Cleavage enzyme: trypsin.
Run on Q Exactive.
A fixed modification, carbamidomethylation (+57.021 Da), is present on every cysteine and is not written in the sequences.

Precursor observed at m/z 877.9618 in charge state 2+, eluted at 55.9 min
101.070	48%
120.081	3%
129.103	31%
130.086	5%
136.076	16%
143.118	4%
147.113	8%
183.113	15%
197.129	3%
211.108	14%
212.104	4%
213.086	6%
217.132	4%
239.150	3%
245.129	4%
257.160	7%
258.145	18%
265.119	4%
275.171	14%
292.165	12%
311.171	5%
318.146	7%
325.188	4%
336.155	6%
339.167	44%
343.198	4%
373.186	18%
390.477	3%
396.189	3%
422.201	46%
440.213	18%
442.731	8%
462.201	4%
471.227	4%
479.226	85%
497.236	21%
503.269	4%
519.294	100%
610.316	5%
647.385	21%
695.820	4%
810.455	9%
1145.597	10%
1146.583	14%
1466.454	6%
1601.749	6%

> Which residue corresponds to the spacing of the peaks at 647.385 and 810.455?
The gap equals 163.070 and corresponds to tyrosine (Y), which has a residue mass of 163.063.

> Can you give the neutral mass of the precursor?
Take the m/z, subtract 1.00728, multiply what remains by 2, and you get 1753.909 Da.

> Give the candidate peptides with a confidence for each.
* (-17.03)-QVQTGIATYYKPFQK | secure

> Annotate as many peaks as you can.
101.070 → Imm-Q
120.081 → Imm-F
129.103 → y1-H2O
130.086 → y1-NH3
136.076 → Imm-Y
147.113 → y1
183.113 → a2
211.108 → b2
217.132 → int. PF-CO
245.129 → int. PF
257.160 → y2-H2O
258.145 → y2-NH3
265.119 → int. TY
275.171 → y2
292.165 → int. YK
311.171 → a3
318.146 → int. ATY-H2O
336.155 → int. ATY
339.167 → b3
343.198 → int. TGIA
373.186 → int. PFQ
422.201 → b4-H2O
440.213 → b4
479.226 → b5-H2O
497.236 → b5
519.294 → y4
610.316 → b6
647.385 → y5
810.455 → y6
1145.597 → y9

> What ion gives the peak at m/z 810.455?
The annotation at m/z 810.455 is y6, which stands for the last 6 residues (YKPFQK), charge 1+.

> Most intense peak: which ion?
The signal at m/z 519.294 is annotated y4: the last 4 residues (PFQK), charge 1+.

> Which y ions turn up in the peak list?
y1, y2, y4, y5, y6 and y9.

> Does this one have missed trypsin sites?
None present.